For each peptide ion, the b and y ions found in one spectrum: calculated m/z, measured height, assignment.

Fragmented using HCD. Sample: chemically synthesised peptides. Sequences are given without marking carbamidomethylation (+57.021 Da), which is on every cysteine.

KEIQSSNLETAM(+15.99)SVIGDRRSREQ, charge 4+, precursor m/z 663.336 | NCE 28
147.076	315	y1
277.823	263	y6³⁺
371.229	105	b3
416.231	210	y6²⁺
450.743	53	b8²⁺
499.287	53	b4
507.591	53	y13³⁺
541.274	210	y14³⁺
565.788	53	b10²⁺
584.288	53	y15³⁺
651.847	53	y11²⁺
659.330	999	b18³⁺
689.008	53	y18³⁺
718.019	263	y19³⁺
718.340	210	b13²⁺
725.365	158	y12²⁺
760.705	315	y20³⁺
760.884	158	y13²⁺
787.394	263	b7
798.399	315	y21³⁺
811.407	210	y14²⁺
835.422	210	b22³⁺
841.414	368	y22³⁺
875.929	105	y15²⁺
900.479	105	b8
1029.521	105	b9
1076.524	53	y19²⁺

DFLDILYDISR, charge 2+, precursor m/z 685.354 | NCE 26
175.119	50	y1
262.151	80	y2
263.103	659	b2
375.235	90	y3
376.187	210	b3
440.250	20	y7²⁺
490.262	220	y4
491.214	549	b4
554.306	40	y9²⁺
604.298	280	b5
653.325	819	y5
717.382	120	b6
766.409	999	y6
879.493	420	y7
994.520	879	y8
1107.604	370	y9

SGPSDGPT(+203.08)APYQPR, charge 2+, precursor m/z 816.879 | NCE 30
175.119	20	y1
242.114	60	b3
272.172	310	y2
329.146	50	b4
400.230	70	y3
444.173	170	b5
501.194	60	b6
563.294	20	y4
660.346	999	y5
731.383	180	y6
1132.563	60	y8
1189.585	150	y9
1304.612	30	y10
1391.644	10	y11

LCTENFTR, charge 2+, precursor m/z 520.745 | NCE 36
175.119	160	y1
274.122	120	b2
276.167	80	y2
423.235	110	y3
464.203	40	y7²⁺
537.278	290	y4
666.321	290	y5
767.368	999	y6
927.399	430	y7

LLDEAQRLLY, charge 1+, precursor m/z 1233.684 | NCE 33
227.175	30	b2
342.202	60	b3
471.245	60	b4
542.282	80	b5
564.350	60	y4
670.341	40	b6
692.409	50	y5
763.446	320	y6
826.442	280	b7
892.489	999	y7
939.526	80	b8
1007.516	70	y8
1052.610	170	b9
1120.600	20	y9

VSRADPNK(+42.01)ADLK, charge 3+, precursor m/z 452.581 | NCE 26
147.113	190	y1
187.108	20	b2
260.197	559	y2
265.140	160	b5²⁺
308.687	60	y5²⁺
313.666	50	b6²⁺
343.209	20	b3
370.688	60	b7²⁺
375.224	180	y3
414.235	370	y7²⁺
446.261	470	y4
455.741	370	b8²⁺
491.259	10	b9²⁺
529.273	999	b5
548.773	10	b10²⁺
585.317	50	y10²⁺
616.366	350	y5
626.326	120	b6
628.833	490	y11²⁺
730.409	130	y6
740.369	140	b7
827.462	110	y7

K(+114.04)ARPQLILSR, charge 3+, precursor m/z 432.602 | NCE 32
175.119	230	y1
188.121	10	y3²⁺
244.663	50	y4²⁺
262.151	170	y2
348.201	60	b5²⁺
375.235	899	y3
404.743	30	b6²⁺
413.761	70	y7²⁺
488.319	669	y4
491.811	300	y8²⁺
527.330	999	y9²⁺
601.403	270	y5
695.395	80	b5
729.462	40	y6
808.479	70	b6
826.515	160	y7

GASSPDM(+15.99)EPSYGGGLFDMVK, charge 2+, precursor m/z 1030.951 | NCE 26
129.066	20	b2
147.113	80	y1
216.098	20	b3
246.181	50	y2
303.130	20	b4
377.222	60	y3
492.249	90	y4
515.210	50	b6
639.317	100	y5
662.245	30	b7
752.401	30	y6
791.288	140	b8
809.423	40	y7
866.444	80	y8
879.889	999	y16²⁺
966.921	100	y18²⁺
1086.529	90	y10
1138.436	40	b11
1173.561	50	y11
1270.614	969	y12
1399.656	140	y13
1546.692	50	y14
1661.719	30	y15
1758.771	80	y16
1815.720	20	b18

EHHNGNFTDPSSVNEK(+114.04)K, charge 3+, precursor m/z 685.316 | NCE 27
267.109	60	b2
389.251	110	y2
404.168	60	b3
418.675	230	b7²⁺
469.199	130	b8²⁺
501.764	999	y8²⁺
518.211	140	b4
526.713	460	b9²⁺
575.232	80	b5
618.755	60	b11²⁺
632.336	280	y4
731.405	130	y5
818.437	230	y6
836.343	100	b7
894.419	70	y15²⁺
905.469	230	y7
1002.521	729	y8
1052.418	519	b9
1117.548	190	y9

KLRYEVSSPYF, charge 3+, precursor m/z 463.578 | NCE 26
166.086	999	y1
329.150	50	y2
482.267	589	b8²⁺
530.793	659	b9²⁺
612.325	819	b10²⁺
789.462	20	b6
963.526	50	b8

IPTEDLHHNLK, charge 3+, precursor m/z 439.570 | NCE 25
147.113	30	y1
211.144	20	b2
260.197	10	y2
324.682	20	y5²⁺
374.240	30	y3
381.224	130	y6²⁺
438.738	20	y7²⁺
503.259	40	y8²⁺
511.299	70	y4
529.257	50	b9²⁺
553.783	290	y9²⁺
556.261	30	b5
602.309	999	y10²⁺
648.358	40	y5
761.442	20	y6
876.469	20	y7
1005.511	30	y8
1057.506	10	b9
1106.559	10	y9

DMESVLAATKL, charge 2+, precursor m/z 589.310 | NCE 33
132.102	490	y1
247.075	999	b2
260.197	719	y2
361.245	500	y3
376.117	450	b3
432.282	460	y4
463.149	190	b4
503.319	759	y5
562.218	70	b5
616.403	779	y6
675.302	60	b6
715.471	230	y7
802.503	669	y8
931.546	639	y9

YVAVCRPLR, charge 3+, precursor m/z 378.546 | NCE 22
263.139	50	b2
351.197	10	y5²⁺
385.256	20	y3
400.732	40	y6²⁺
436.250	999	y7²⁺
485.784	250	y8²⁺

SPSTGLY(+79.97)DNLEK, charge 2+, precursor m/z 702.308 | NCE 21
147.113	170	y1
185.092	300	b2
272.124	160	b3
276.155	70	y2
373.172	280	b4
430.193	160	b5
503.282	170	y4
516.226	170	y8²⁺
543.277	200	b6
566.750	110	y9²⁺
610.266	999	y10²⁺
618.309	130	y5
658.792	539	y11²⁺
786.307	60	b7
861.339	470	y6
901.334	70	b8
974.423	250	y7
1031.444	969	y8
1128.461	50	b10
1132.492	390	y9
1219.524	370	y10
1257.504	170	b11